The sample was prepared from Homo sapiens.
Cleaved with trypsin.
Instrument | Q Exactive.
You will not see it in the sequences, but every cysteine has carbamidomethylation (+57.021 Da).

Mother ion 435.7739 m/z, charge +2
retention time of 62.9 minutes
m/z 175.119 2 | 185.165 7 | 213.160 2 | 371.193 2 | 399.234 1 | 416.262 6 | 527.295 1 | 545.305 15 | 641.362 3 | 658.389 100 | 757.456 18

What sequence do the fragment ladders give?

For precursor m/z 435.7739 and charge 2+: neutral mass 869.533 Da.

Take water plus a proton (19.018) as the start and read the y series from the C-terminus:
y1 175.119: +156.101 = R
y3 416.262: +241.143 = possibly L/I + Q (order not shown)
y4 545.305: +129.043 = E
y5 658.389: +113.084 = L/I
y6 757.456: +99.067 = V
MH+ - last y ion: 113.08 = L/I

So far the sequence reads LVLE[241.143]R, with masses in place of the unread parts. L stands for leucine or isoleucine, which have the same mass.

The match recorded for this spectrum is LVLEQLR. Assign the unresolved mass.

241.143 = QL (calculated 241.143)
Total: 869.533 Da calculated, 869.533 Da from the precursor.

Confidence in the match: near certain
Ions assigned: 175.119: y1, 416.262: y3, 545.305: y4, 658.389: y5, 757.456: y6, 213.160: b2, 399.234: y3-NH3, 527.295: y4-H2O, 641.362: y5-NH3, 185.165: a2, 371.193: int(LEQ)